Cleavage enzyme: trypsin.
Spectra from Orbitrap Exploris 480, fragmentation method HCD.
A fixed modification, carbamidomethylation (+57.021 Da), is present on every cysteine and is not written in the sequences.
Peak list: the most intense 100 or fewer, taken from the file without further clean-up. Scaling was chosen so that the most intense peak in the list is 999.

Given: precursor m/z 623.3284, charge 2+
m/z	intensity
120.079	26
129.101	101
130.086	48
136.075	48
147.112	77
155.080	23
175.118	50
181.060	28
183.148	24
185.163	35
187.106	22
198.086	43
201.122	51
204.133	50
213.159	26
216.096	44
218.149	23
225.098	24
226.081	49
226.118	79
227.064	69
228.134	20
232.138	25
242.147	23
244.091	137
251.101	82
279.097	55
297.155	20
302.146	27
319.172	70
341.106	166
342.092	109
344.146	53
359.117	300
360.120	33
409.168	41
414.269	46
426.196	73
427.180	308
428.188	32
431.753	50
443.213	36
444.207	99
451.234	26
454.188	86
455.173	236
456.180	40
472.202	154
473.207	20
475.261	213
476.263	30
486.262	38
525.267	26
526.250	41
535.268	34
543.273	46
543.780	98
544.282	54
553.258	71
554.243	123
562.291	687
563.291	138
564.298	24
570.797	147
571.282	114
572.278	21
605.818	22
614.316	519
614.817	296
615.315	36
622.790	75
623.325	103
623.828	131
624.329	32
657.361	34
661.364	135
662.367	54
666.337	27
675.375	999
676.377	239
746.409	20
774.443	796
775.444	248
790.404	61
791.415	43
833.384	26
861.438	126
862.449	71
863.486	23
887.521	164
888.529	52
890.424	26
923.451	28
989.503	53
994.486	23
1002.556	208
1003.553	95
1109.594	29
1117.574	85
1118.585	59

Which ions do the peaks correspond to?
175.118: y1 +R
232.138: y2 +G
319.172: y3 +S
475.261: y5 +GV
562.291: y6 +S
675.375: y7 +I
774.443: y8 +V
887.521: y9 +I
1002.556: y10 +D
1117.574: y11 +D
244.091: b2 +QD
359.117: b3 +D
472.202: b4 +I
302.146: y3-NH3
657.361: y7-H2O
226.081: b2-H2O
227.064: b2-NH3
341.106: b3-H2O
342.092: b3-NH3
454.188: b4-H2O
455.173: b4-NH3
553.258: b5-H2O
554.243: b5-NH3
666.337: b6-H2O
216.096: a2
444.207: a4
614.316: parent-H2O++
623.325: parent++
185.163: int(IV-CO)
187.106: int(VS)
201.122: int(IS)
213.159: int(IV)
344.146: int(DDI)
443.213: int(DDIV)
360.120: b3 13C
456.180: b4-NH3 13C
473.207: b4 13C
476.263: y5 13C
563.291: y6 13C
564.298: y6 13C2
614.817: parent-H2O++ 13C
615.315: parent-H2O++ 13C2
623.828: parent++ 13C
624.329: parent++ 13C2
676.377: y7 13C
775.444: y8 13C
888.529: y9 13C
1003.553: y10 13C
1118.585: y11 13C

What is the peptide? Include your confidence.
QDDIVISGVSGR
Confidence in the match: 0.99
Close rivals: none in contention

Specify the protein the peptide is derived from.
Fatty acid synthase (fasn-1, P91871), residues 37 to 48.